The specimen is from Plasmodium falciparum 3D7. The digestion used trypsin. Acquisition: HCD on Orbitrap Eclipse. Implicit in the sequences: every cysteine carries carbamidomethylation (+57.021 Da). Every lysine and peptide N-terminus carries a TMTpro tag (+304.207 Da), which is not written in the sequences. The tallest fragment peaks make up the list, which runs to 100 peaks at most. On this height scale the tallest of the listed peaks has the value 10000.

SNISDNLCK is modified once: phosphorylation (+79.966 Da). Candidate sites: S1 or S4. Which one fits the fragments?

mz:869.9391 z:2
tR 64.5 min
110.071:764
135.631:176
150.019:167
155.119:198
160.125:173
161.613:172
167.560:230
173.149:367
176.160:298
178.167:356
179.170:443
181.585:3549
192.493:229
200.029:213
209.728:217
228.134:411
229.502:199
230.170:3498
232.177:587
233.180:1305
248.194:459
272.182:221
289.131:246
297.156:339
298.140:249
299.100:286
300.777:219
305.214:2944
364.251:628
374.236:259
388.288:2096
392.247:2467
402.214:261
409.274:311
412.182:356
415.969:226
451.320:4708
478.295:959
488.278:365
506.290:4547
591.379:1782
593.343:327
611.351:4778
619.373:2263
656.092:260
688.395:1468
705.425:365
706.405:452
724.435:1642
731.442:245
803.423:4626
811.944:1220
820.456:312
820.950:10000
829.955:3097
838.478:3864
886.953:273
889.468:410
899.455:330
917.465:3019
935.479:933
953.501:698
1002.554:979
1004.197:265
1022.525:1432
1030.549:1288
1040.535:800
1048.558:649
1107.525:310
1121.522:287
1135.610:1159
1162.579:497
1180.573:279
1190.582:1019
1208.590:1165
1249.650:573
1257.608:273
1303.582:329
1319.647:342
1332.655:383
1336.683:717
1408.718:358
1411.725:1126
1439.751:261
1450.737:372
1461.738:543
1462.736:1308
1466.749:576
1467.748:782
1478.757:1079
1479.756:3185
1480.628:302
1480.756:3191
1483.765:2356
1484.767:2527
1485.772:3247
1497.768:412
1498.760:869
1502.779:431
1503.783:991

Assigned site S4: SNIS[+79.9663]DNLCK. Supporting ion data: b1 at 392.247, b2 at 506.290 and b3 at 619.373. Fit: S4, not S1.

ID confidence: 99%
Fragment annotation: {"internal-NI": 228.134, "whole tag": 305.214, "a1": 364.251, "b1": 392.247, "y1": 451.320, "a2": 478.295, "b2-H2O": 488.278, "b2": 506.290, "a3": 591.379, "y2-H2O": 593.343, "y2": 611.351, "b3": 619.373, "b4-H3PO4": 688.395, "y3": 724.435, "b5-H3PO4": 803.423, "parent-H3PO4^2": 820.950, "y4": 838.478, "b6-H3PO4": 917.465, "y5": 953.501, "y6-H3PO4": 1022.525, "b7-H3PO4": 1030.549, "y7-H3PO4": 1135.610, "b8-H3PO4": 1190.582, "y8-H3PO4": 1249.650}